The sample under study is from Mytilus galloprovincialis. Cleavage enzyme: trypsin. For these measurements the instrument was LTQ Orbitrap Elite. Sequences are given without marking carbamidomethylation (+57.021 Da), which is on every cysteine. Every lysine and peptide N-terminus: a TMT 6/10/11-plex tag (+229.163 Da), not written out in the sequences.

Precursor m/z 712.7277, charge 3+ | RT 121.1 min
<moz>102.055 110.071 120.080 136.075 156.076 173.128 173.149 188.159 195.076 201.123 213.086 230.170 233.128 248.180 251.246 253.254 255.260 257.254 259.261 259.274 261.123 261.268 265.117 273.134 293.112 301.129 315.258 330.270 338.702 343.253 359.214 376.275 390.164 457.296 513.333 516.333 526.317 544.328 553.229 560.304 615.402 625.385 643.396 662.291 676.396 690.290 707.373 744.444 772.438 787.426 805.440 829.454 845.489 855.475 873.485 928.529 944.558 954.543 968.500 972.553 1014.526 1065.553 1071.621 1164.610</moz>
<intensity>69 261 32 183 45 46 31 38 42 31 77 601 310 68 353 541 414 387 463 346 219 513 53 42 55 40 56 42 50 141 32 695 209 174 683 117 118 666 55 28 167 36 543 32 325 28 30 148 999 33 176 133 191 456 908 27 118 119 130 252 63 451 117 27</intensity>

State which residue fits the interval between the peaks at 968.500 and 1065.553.
Measured gap 97.053 versus residue mass 97.053: a match to proline (P).

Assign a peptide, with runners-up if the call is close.
* LNSVETVVPYEYHK (prob. 0.99)

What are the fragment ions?
y(1) 376.275
y(2) 513.333
y(3) 676.396
y(3)++ 338.702
y(4) 805.440
y(5) 968.500
y(6) 1065.553
b(1) 343.253
b(2) 457.296
b(3) 544.328
b(4) 643.396
b(5) 772.438
b(6) 873.485
b(7) 972.553
b(8) 1071.621
y(4)-H2O 787.426
b(3)-H2O 526.317
b(4)-H2O 625.385
b(6)-H2O 855.475
b(7)-H2O 954.543
a(1) 315.258
a(3) 516.333
a(4) 615.402
a(5) 744.444
a(6) 845.489
a(7) 944.558
int TV-CO 173.128
int TV 201.123
int PY-CO 233.128
int PY 261.123
int YE-CO 265.117
int YH-CO 273.134
int YE 293.112
int YH 301.129
int PYE 390.164
int PYEY 553.229
int PYEYH 690.290
E immonium 102.055
H immonium 110.071
Y immonium 136.075
tag ion 230.170

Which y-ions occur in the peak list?
y1, y2, y3, y4, y5 and y6.